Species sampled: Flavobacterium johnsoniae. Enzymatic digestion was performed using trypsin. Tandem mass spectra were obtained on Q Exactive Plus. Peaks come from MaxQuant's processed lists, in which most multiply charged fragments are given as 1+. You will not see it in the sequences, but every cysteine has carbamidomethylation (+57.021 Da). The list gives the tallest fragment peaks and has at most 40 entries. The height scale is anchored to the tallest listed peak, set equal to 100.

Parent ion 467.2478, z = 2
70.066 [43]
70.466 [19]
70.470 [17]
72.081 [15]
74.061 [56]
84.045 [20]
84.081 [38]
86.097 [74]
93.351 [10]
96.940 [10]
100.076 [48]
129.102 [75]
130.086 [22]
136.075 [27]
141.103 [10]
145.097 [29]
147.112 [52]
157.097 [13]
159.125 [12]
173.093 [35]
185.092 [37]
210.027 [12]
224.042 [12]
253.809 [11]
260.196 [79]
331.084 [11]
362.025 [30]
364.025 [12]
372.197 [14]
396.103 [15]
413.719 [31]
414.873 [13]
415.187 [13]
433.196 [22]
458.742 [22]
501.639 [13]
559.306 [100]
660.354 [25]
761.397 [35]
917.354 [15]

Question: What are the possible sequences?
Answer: ATTTPSN[Deamidated]LK (0.98)

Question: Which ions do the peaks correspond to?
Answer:
mz,ion
70.066,imm. P
74.061,imm. T
84.081,imm. K-NH3
86.097,imm. L/I
129.102,y1-H2O
130.086,y1-NH3
145.097,a2
147.112,y1
157.097,int(PS-CO)
173.093,b2
185.092,int(PS)
260.196,y2
372.197,y7-H2O^2
559.306,y5
660.354,y6
761.397,y7

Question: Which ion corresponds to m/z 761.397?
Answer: What appears at m/z 761.397 is y7, namely the last 7 residues (TTPSNLK), charge 1+.

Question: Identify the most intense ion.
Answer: The ion observed at m/z 559.306 is y5. It represents the last 5 residues (PSNLK), charge 1+.

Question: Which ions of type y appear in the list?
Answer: y1, y2, y5, y6 and y7.

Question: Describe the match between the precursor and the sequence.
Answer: With a calculated m/z of 467.2480, the error comes to -0.5 ppm.